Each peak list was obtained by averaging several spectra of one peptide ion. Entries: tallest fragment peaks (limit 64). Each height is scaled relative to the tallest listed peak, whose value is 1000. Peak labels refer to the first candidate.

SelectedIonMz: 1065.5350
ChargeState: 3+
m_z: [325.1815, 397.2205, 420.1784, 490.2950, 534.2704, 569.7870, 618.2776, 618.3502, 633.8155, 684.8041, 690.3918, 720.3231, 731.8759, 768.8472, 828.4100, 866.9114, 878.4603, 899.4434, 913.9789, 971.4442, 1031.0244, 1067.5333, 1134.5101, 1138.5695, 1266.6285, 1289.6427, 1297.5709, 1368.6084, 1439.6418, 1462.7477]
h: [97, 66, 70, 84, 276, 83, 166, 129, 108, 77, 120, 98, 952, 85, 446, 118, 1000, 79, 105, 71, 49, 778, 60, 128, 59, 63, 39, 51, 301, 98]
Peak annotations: 828.4100 y8 | 899.4434 y9 | 1067.5333 y11 | 534.2704 y11²⁺ | 1138.5695 y12 | 569.7870 y12²⁺ | 1266.6285 y13 | 633.8155 y13²⁺ | 1462.7477 y15 | 731.8759 y15²⁺ | 878.4603 y18²⁺ | 913.9789 y19²⁺ | 1031.0244 y21²⁺ | 420.1784 b4 | 618.2776 b6 | 971.4442 b9 | 1134.5101 b10 | 1297.5709 b11 | 1368.6084 b12 | 1439.6418 b13 | 325.1815 internal PVQ | 490.2950 internal PPVPV | 618.3502 internal PPVPVQ
Interpretation: YGQAPTPQQYYAAPPVPVQAPAAPAAADEVR
Probability correct: 0.90
Could also be: n/a
Mods: none | Monoisotopic mass: 3193.5833 Da | Backbone bonds with an ion: 13 of 30 | Residues the ladder does not order: Y1-A4, P5-T6, P7-Q9, P14-V16, P17-V18, P21-A22, P24-R31

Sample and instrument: Taxon: Zea mays. Fragmentation by CID.